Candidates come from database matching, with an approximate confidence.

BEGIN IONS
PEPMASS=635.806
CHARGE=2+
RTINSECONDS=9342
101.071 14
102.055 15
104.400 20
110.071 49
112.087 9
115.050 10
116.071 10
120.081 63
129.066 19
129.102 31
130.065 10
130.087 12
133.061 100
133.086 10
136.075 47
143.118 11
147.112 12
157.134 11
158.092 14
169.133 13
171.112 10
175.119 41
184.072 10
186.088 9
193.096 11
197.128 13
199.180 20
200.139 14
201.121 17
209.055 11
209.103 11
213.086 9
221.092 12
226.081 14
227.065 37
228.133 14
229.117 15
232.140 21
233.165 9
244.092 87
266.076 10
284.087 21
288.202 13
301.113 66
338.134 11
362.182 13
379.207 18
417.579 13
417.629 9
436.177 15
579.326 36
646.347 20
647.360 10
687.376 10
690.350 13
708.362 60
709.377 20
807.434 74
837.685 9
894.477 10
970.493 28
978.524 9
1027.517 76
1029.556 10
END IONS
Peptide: DQGYVETVFGR [0.99]
Cleavages seen: 8 of 10 | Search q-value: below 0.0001 | From protein: DNA polymerase I (polA, A0ABR4REW5) | Protein positions: 818-828 | Precursor neutral mass: 1269.597 Da | Order taken from the database: D1-Q2, T7-V8
Annotation:
b2+ 244.092
y9+ 1027.517
y7+ 807.434
b3+ 301.113
imm(F) 120.081
y6+ 708.362
imm(Y) 136.075
y1+ 175.119
b2-NH3+ 227.065
y5+ 579.326
y8+ 970.493
b3-NH3+ 284.087
y2+ 232.140
y3+ 379.207
internal-TV 201.121
internal-VE 229.117
imm(E) 102.055
imm(Q) 101.071
y1-NH3+ 158.092
b2-H2O+ 226.081
y6-H2O+ 690.350
y3-NH3+ 362.182
internal-GY 221.092
internal-GY-CO 193.096
imm(R-NH3) 112.087
internal-QG 186.088

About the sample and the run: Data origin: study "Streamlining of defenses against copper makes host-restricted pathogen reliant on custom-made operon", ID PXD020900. Material from Bordetella bronchiseptica was analysed. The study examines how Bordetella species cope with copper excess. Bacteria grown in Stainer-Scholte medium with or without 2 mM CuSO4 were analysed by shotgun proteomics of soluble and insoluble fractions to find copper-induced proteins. Recorded for this sample: material: cells; medium: Stainer-Scholte medium. For digestion, trypsin was used. Measured on Q Exactive.